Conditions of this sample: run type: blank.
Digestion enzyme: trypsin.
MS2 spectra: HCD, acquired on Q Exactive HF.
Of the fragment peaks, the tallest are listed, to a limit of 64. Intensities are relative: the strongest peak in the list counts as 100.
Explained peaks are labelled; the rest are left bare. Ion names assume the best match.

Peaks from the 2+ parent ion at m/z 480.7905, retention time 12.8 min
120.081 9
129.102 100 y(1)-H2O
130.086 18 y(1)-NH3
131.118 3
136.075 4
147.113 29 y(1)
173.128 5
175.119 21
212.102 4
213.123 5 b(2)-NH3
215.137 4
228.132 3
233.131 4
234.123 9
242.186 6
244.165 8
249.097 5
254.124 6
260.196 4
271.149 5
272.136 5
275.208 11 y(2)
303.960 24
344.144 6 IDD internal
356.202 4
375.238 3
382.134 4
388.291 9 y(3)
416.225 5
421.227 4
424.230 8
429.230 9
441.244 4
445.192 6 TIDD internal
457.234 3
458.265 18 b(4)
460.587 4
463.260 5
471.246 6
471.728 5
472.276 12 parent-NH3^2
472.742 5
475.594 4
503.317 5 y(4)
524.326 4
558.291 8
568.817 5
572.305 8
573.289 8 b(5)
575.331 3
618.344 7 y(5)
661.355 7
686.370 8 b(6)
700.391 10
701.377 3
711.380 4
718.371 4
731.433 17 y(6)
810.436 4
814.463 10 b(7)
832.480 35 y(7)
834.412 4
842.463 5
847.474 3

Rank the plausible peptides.
KTIDDLKK (99%)

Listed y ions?
y1, y2, y3, y4, y5, y6 and y7.

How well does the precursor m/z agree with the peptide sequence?
That is an error of +1.4 ppm, since the calculated m/z is 480.7898.